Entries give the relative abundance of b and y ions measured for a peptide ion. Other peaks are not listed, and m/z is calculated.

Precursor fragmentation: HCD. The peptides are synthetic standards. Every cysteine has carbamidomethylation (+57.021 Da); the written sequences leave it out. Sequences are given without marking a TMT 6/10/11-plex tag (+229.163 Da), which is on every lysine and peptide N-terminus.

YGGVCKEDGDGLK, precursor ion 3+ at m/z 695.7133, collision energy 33
376.276	120	y1
393.234	120	b1
450.255	30	b2
507.276	30	b3
546.381	490	y3
562.320	60	b6(2+)
606.345	40	b4
626.842	110	b7(2+)
660.382	40	y8(2+)
661.408	20	y4
684.355	999	b8(2+)
712.866	20	b9(2+)
718.430	430	y5
740.398	60	y9(2+)
770.379	659	b10(2+)
798.890	40	b11(2+)
818.442	40	y11(2+)
833.457	50	y6
846.953	180	y12(2+)
855.432	60	b12(2+)
962.499	30	y7
1367.703	20	b8

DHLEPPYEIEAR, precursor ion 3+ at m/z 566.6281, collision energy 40
175.119	260	y1
241.632	130	b2(2+)
246.156	260	y2
298.174	50	b3(2+)
345.197	529	b1
362.695	50	b4(2+)
375.199	40	y3
411.221	70	b5(2+)
439.224	120	y7(2+)
482.256	999	b2
487.751	140	y8(2+)
488.283	150	y4
595.340	200	b3
617.325	170	y5
724.383	160	b4
780.389	210	y6
877.441	330	y7
974.494	150	y8

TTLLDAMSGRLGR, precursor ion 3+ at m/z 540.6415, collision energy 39
175.119	200	y1
232.140	50	y2
251.166	10	y4(2+)
279.677	40	y5(2+)
323.193	40	y6(2+)
331.218	100	b1
345.224	90	y3
388.713	60	y7(2+)
424.232	999	y8(2+)
432.266	320	b2
481.745	40	y9(2+)
501.326	60	y4
538.287	60	y10(2+)
545.350	539	b3
558.347	30	y5
594.830	60	y11(2+)
638.350	30	b10(2+)
645.353	150	y12(2+)
658.434	150	b4
723.403	50	b12(2+)
773.461	679	b5
776.420	40	y7
844.498	180	b6
847.457	60	y8
962.484	50	y9
975.538	20	b7
1075.568	40	y10
1188.652	20	y11
1289.699	20	y12

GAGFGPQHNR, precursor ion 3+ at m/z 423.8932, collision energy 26
120.081	460	imm. F
175.119	190	y1
213.614	170	y3(2+)
289.162	240	y2
326.170	679	y5(2+)
354.680	470	y6(2+)
415.250	819	b3
426.221	599	y3
428.215	30	y7(2+)
491.259	100	b8(2+)
554.279	350	y4
562.319	450	b4
619.340	999	b5
651.332	240	y5
708.354	140	y6
844.451	130	b7

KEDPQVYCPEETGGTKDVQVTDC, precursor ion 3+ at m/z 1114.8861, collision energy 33
179.048	120	y1
294.075	100	y2
358.739	40	b2(2+)
395.123	80	y3
416.252	999	b3(2+)
464.779	10	b4(2+)
494.192	30	y4
528.808	400	b5(2+)
578.342	440	b6(2+)
587.428	40	b1
622.250	20	y5
659.874	380	b7(2+)
716.471	40	b2
739.889	410	b8(2+)
831.498	380	b3
852.937	70	b10(2+)
917.458	70	b11(2+)
932.943	50	y15(2+)
967.982	30	b12(2+)
996.493	10	b13(2+)
1056.609	70	b5
1155.677	100	b6
1193.603	20	y8
1254.156	10	b16(2+)
1294.651	20	y9
1311.670	50	b17(2+)
1318.741	90	b7
1351.672	20	y10
1361.204	20	b18(2+)
1408.694	40	y11
1425.233	30	b19(2+)
1474.768	10	b20(2+)
1478.771	50	b8
1509.742	30	y12
1864.880	20	y15

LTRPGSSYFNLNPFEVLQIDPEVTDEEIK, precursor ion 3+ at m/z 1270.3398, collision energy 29
343.254	39	b1
376.276	157	y1
489.360	98	y2
600.403	39	b3
618.402	59	y3
644.845	137	y9(2+)
676.862	39	b10(2+)
702.359	20	y10(2+)
733.404	59	b11(2+)
747.445	118	y4
790.425	313	b12(2+)
838.952	59	b13(2+)
862.472	78	y5
912.486	118	b14(2+)
963.520	294	y6
977.007	627	b15(2+)
1026.541	627	b16(2+)
1062.588	98	y7
1083.083	411	b17(2+)
1091.605	137	b8
1115.588	20	y17(2+)
1147.113	685	b18(2+)
1191.631	39	y8
1203.655	255	b19(2+)
1238.673	39	b9
1261.168	744	b20(2+)
1288.683	999	y9
1352.716	39	b10
1374.216	39	b22(2+)
1403.710	529	y10
1423.750	39	b23(2+)
1465.800	78	b11
1516.794	274	y11
1579.843	235	b12
1644.853	137	y12
1757.937	98	y13
1857.005	20	y14
1953.007	39	b15

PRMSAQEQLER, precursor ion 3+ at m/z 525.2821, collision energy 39
175.119	999	y1
242.166	180	b2(2+)
304.162	130	y2
307.686	20	b3(2+)
351.202	80	b4(2+)
386.720	100	b5(2+)
417.246	230	y3
450.750	310	b6(2+)
515.271	649	b7(2+)
545.304	360	y4
579.300	989	b8(2+)
635.842	250	b9(2+)
674.347	340	y5
700.364	380	b10(2+)
772.434	50	b5
802.405	160	y6
873.442	90	y7
900.492	40	b6
960.474	70	y8
1029.535	60	b7
1091.515	60	y9
1157.594	30	b8

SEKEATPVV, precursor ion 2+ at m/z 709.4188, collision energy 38
217.155	60	y2
314.207	220	y3
317.202	40	b1
415.255	30	y4
446.245	60	b2
466.776	300	b4(2+)
502.295	440	b5(2+)
552.819	999	b6(2+)
601.345	140	b7(2+)
650.879	410	b8(2+)
803.503	20	b3
932.545	80	b4
972.593	10	y7
1003.582	100	b5
1101.635	10	y8
1104.630	130	b6

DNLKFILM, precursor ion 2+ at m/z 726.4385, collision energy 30
263.142	30	y2
345.197	120	b1
459.240	30	b2
465.295	160	b4(2+)
538.829	330	b5(2+)
572.324	30	b3
595.371	999	b6(2+)
651.913	839	b7(2+)
880.553	20	y5
1107.680	30	y7

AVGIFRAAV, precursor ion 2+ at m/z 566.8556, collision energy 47
118.086	100	y1
189.123	100	y2
260.160	10	y3
301.207	480	b1
400.276	250	b2
416.262	90	y4
437.279	110	b6(2+)
457.297	999	b3
472.798	20	b7(2+)
563.330	60	y5
570.381	679	b4
676.414	20	y6
717.450	130	b5
733.436	110	y7
832.504	60	y8

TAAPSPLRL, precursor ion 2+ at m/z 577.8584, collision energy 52
132.102	20	y1
288.203	70	y2
331.218	400	b1
402.255	639	b2
473.292	999	b3
498.340	50	y4
570.345	100	b4
585.372	20	y5
657.377	230	b5
682.425	40	y6
824.499	20	y8